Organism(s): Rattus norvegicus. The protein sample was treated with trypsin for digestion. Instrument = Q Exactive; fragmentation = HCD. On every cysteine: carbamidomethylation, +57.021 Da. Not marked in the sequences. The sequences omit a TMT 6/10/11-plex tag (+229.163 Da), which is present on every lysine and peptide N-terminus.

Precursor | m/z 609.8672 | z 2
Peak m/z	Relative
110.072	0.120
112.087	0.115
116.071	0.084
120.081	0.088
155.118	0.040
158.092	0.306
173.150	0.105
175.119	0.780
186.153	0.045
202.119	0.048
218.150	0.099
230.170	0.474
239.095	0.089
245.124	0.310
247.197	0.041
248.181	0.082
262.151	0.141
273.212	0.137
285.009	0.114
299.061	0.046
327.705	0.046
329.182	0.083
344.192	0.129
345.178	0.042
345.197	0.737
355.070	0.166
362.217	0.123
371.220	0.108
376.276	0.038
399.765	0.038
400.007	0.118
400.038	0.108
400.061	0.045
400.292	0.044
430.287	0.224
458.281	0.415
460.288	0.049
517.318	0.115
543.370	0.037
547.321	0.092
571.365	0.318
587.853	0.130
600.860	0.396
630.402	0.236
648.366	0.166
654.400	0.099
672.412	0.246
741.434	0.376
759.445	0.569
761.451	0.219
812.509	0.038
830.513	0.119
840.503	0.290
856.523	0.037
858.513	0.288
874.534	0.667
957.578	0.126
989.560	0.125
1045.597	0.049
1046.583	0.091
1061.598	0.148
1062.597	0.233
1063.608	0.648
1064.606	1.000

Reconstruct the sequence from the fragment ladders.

Taking the precursor at m/z 609.8672 with its charge of 2+, we get a neutral mass of 1217.720 Da.

y fragments, read from the C-terminus, starting with one water and one proton (19.018):
y1 175.119: +156.101 = R
y2 262.151: +87.032 = S
y4 460.288: +198.137 = perhaps V + V
y5 547.321: +87.033 = S
y6 648.366: +101.045 = T
y7 761.451: +113.085 = L/I
y8 874.534: +113.083 = L/I
From the last y ion to the intact peptide (MH+): 344.19 = D with the terminal +229.16

b-ion series, N-terminus onward, starting at 1.007 (a proton):
b1 345.197: +344.190 = D with the terminal +229.16
b2 458.281: +113.084 = L/I
b3 571.365: +113.084 = L/I
b4 672.412: +101.047 = T
b5 759.445: +87.033 = S
b6 858.513: +99.068 = V
b7 957.578: +99.065 = V
From the end of the b ladder to the whole peptide (MH+, less water): 243.14 = perhaps R + S (order unknown)

The peptide in the match is DILTSVVSR, at 1217.718 Da by calculation. The mass differences alone cannot distinguish L from I.

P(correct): 0.99
Interpreted peaks: 175.119 y1+ | 345.197 b1+ | 874.534 y8+ | 759.445 b5+ | 230.170 whole tag | 458.281 b2+ | 600.860 precursor-H2O++ | 741.434 b5-H2O+ | 571.365 b3+ | 245.124 y2-NH3+ | 158.092 y1-NH3+ | 840.503 b6-H2O+ | 858.513 b6+ | 672.412 b4+ | 430.287 a2+ | 761.451 y7+ | 648.366 y6+ | 262.151 y2+ | 344.192 y3-NH3+ | 957.578 b7+ | 830.513 a6+ | 112.087 Imm-R-NH3 | 654.400 b4-H2O+ | 547.321 y5+ | 460.288 y4+ | 543.370 a3+ | 856.523 y8-H2O+